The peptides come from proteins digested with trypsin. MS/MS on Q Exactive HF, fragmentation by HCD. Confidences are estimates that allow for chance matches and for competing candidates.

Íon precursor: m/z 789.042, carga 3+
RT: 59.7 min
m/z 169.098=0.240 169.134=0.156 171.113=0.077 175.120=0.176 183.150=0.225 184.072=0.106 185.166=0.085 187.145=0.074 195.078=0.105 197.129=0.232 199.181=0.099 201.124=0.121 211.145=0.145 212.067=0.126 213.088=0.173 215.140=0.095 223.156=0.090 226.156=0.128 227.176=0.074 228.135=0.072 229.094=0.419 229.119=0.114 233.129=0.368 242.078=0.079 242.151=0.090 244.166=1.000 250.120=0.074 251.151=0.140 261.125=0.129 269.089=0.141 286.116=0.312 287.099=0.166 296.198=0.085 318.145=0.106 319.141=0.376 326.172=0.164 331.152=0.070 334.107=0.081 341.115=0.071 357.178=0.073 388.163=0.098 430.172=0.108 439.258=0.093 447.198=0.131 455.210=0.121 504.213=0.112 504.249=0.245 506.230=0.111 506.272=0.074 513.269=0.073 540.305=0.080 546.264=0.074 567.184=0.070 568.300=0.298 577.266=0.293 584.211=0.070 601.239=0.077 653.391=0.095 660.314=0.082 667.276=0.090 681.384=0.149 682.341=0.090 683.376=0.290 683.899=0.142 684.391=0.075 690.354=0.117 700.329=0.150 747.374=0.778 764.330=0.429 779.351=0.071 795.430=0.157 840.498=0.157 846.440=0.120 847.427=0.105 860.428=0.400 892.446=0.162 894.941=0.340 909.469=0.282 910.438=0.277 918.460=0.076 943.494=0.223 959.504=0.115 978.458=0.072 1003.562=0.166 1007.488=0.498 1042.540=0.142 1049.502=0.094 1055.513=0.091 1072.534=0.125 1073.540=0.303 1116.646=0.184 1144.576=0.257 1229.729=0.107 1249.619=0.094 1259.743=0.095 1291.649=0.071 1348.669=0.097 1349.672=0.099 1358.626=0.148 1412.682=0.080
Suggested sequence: LPLDELNNYDGNPYGLAM[Oxidation]DPK
Match probability: 0.99
Competing matches: nothing close
Theoretical neutral mass: 2364.0944 Da
Explained intensity: 42%
Bonds covered: 14 of 20
Observed mass: 2364.104 Da
Residues whose order the peaks leave open: L1-P2, L3-D4, D10-N12, M18-D19, P20-K21
Assignments:
244.166 y2
747.374 y7
1007.488 y9
568.300 b5
577.266 y5
683.376 y7-CH4SO
909.469 b8
910.438 y8
504.249 y9²⁺
183.150 a2
943.494 y9-CH4SO
287.099 int(DGN)
326.172 int(PLD)
892.446 b8-NH3
795.430 b7
681.384 b6
1358.626 b12
211.145 b2
226.156 y2-H2O
1072.534 b9
846.440 y8-CH4SO
690.354 y6
506.230 y4
318.145 int(PYG)
653.391 a6
439.258 b4
1055.513 b9-NH3
242.151 int(GLA)
682.341 int(PLDELN)
334.107 int(AM[Oxidation]D)
540.305 a5
513.269 y5-CH4SO
357.178 int(ELN)